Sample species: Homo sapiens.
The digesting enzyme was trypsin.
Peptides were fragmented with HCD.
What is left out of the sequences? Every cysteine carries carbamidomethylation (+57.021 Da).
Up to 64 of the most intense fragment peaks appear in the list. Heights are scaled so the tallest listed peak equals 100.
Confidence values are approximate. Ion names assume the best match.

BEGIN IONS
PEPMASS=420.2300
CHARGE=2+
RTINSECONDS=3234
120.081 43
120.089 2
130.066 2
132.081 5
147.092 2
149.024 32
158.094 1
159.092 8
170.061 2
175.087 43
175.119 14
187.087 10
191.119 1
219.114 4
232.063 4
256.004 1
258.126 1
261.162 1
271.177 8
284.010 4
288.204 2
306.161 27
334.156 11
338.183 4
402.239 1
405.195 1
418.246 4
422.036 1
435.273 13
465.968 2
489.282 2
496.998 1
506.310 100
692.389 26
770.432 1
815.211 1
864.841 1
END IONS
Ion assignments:
mz,ion
175.119,y1 +R
288.204,y2 +L
435.273,y3 +F
506.310,y4 +A
692.389,y5 +W
334.156,b2 +FW
405.195,b3 +A
158.094,y1-NH3
271.177,y2-NH3
418.246,y3-NH3
489.282,y4-NH3
338.183,y5-NH3++
306.161,a2
191.119,internal-AF-CO
219.114,internal-AF
258.126,internal-WA
261.162,internal-FL
120.081,Imm-F
159.092,Imm-W
ID: FWAFLR 90%
Monoisotopic mass: 838.4490 Da | Precursor error: -4.2 ppm | Share of listed intensity explained: 70% | Source protein: Dual specificity protein phosphatase 22 (DUSP22, Q9NRW4) | Organism: Homo sapiens | Order taken from the database: none